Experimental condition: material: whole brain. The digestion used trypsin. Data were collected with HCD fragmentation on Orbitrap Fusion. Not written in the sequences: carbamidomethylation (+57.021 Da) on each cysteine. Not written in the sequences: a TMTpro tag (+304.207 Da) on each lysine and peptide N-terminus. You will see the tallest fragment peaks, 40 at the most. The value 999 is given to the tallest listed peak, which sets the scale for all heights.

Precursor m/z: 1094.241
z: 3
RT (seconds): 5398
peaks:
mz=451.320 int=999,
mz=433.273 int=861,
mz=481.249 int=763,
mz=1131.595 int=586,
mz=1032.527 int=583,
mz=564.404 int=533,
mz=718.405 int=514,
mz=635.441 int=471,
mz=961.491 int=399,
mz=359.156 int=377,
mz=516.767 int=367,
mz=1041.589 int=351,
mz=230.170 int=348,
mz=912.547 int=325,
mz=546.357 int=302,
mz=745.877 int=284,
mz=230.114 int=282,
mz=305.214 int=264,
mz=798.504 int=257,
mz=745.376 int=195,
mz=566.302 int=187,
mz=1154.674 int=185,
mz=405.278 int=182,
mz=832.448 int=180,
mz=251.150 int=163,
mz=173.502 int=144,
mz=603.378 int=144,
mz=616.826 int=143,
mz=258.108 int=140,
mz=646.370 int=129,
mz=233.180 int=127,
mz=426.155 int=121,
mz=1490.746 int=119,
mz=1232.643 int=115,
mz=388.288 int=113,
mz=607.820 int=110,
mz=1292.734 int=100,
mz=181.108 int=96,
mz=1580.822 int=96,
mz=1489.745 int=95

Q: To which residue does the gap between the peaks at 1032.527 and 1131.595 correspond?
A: The gap is 99.068, which matches valine (V), residue mass 99.068.

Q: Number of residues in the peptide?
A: 24 residues.

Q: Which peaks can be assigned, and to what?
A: 451.320 y1, 564.404 y2, 635.441 y3, 798.504 y4, 912.547 y5, 1041.589 y6, 1154.674 y7, 646.370 y8++, 433.273 b1, 546.357 b2, 603.378 b3, 718.405 b4, 832.448 b5, 961.491 b6, 1032.527 b7, 1131.595 b8, 1232.643 b9, 1489.745 b11, 405.278 a1, 230.114 int TQ, 251.150 int HL, 258.108 int QE, 359.156 int TQE, 426.155 int GCAH, 305.214 intact tag, 1490.746 b11 isotope

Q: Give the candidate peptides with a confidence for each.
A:
- QLGDNEAVTQEIVGCAHLENYALK, probability 99%

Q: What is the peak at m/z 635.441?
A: m/z 635.441: y3, the last 3 residues (ALK), charge 1+.

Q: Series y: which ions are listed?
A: y1, y2, y3, y4, y5, y6, y7 and y8.